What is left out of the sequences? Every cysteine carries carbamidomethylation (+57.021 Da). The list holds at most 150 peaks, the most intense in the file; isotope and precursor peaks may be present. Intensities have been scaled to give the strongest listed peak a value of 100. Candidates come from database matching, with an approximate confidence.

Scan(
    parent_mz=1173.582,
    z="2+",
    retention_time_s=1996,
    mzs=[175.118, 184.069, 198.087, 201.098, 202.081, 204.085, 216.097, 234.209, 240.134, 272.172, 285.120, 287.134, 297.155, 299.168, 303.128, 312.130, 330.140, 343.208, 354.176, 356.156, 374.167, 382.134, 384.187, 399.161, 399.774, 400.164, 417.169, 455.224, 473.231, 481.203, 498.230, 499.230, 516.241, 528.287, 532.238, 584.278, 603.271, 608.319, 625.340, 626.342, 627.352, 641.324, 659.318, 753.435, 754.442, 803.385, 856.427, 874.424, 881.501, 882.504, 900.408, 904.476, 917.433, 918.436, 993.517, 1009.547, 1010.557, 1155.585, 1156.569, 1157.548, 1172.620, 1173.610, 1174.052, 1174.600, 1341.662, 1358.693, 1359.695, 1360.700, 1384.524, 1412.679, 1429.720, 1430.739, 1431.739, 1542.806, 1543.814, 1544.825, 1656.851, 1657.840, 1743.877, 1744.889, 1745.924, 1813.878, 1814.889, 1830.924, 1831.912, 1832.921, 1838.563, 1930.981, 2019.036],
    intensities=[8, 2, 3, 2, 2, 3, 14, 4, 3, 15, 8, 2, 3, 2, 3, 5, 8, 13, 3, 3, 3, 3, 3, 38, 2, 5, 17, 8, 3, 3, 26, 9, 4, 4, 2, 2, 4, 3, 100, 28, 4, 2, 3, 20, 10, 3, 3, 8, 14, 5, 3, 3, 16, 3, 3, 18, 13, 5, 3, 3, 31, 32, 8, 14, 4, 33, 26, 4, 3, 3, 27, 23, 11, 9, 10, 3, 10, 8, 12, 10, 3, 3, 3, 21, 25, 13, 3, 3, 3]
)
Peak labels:
  175.118 y1 +R
  272.172 y2 +P
  343.208 y3 +A
  528.287 y5 +GQ
  625.340 y6 +P
  753.435 y7 +K
  881.501 y8 +Q
  1009.547 y9 +Q
  1358.693 y11 +WY
  1429.720 y12 +A
  1542.806 y13 +L
  1656.851 y14 +N
  1743.877 y15 +S
  1830.924 y16 +S
  202.081 b2 +(carb)-AS
  330.140 b3 +Q
  417.169 b4 +S
  516.241 b5 +V
  603.271 b6 +S
  917.433 b9 +SNL
  608.319 y6-NH3
  1155.585 y10-NH3
  1341.662 y11-NH3
  1412.679 y12-NH3
  1813.878 y16-NH3
  184.069 b2-H2O
  312.130 b3-H2O
  399.161 b4-H2O
  498.230 b5-H2O
  900.408 b9-NH3
  198.087 int SQ-H2O
  216.097 int SQ
  285.120 int SQS-H2O
  297.155 int QAP
  299.168 int NLA
  303.128 int SQS
  354.176 int PGQA
  400.164 b4-H2O M+1
  499.230 b5-H2O M+1
  626.342 y6 M+1
  754.442 y7 M+1
  882.504 y8 M+1
  918.436 b9 M+1
  1010.557 y9 M+1
  1359.695 y11 M+1
  1360.700 y11 M+2
  1543.814 y13 M+1
  1544.825 y13 M+2
  1744.889 y15 M+1
  1814.889 y16-NH3 M+1
  1831.912 y16 M+1
  1832.921 y16 M+2
Proposed sequence: (carb)-ASQSVSSNLAWYQQKPGQAPR - 0.99
Explained intensity: 75%
Precursor neutral mass: 2345.149 Da
Residues the ladder does not order: A1-S2, W11-Y12, G17-Q18

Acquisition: Source organism: Homo sapiens. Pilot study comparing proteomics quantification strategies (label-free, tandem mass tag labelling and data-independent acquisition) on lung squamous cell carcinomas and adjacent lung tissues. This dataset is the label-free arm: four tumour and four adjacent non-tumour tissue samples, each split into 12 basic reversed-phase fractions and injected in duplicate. Sample conditions: material: lung tissue; clinical group: lung squamous cell carcinoma tumor; method: label-free LC-MS/MS, Q Exactive, basic reversed-phase fractionation; fraction: bRPLC fraction 01. Digestion enzyme: trypsin. Dissociation method: HCD.